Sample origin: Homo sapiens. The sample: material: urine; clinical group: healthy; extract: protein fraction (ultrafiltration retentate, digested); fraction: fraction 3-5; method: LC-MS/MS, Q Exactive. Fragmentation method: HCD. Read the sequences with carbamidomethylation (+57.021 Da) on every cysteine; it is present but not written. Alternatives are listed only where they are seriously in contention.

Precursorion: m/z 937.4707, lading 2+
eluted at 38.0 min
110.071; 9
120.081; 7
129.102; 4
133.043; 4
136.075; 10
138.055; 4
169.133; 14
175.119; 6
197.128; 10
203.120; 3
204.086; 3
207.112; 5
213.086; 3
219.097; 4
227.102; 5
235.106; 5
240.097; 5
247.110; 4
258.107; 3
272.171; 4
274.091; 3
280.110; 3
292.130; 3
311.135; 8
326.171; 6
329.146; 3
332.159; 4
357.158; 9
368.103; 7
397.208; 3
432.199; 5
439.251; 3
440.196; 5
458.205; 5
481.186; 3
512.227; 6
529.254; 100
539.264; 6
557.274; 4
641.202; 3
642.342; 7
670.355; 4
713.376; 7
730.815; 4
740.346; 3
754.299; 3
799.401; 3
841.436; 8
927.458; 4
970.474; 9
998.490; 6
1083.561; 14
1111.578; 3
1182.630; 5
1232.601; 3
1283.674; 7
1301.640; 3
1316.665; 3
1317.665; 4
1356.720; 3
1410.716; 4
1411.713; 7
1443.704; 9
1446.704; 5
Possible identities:
1. YAPVCTVLEQAIPPCR (0.50)
2. YAPVCTVLEQALPPCR (0.50)
The I/L forms fit the peaks equally well.
Precursor neutral mass: 1872.927 Da
Peaks accounted for (first sequence): C(cam) immonium = 133.043, Y immonium = 136.075, internal PV-CO = 169.133, y_1 = 175.119, internal PV = 197.128, a_2 = 207.112, b_2 = 235.106, internal EQ-H2O = 240.097, internal EQ = 258.107, internal EQA-H2O = 311.135, internal EQA = 329.146, b_3 = 332.159, internal PVC = 357.158, y_3 = 432.199, internal PVCT = 458.205, y_4-NH3 = 512.227, y_4 = 529.254, internal PVCTV = 557.274, y_5 = 642.342, internal PVCTVL = 670.355, y_6 = 713.376, y_7 = 841.436, y_8 = 970.474, y_9 = 1083.561, y_10 = 1182.630, b_11 = 1232.601, y_11 = 1283.674, y_12 = 1443.704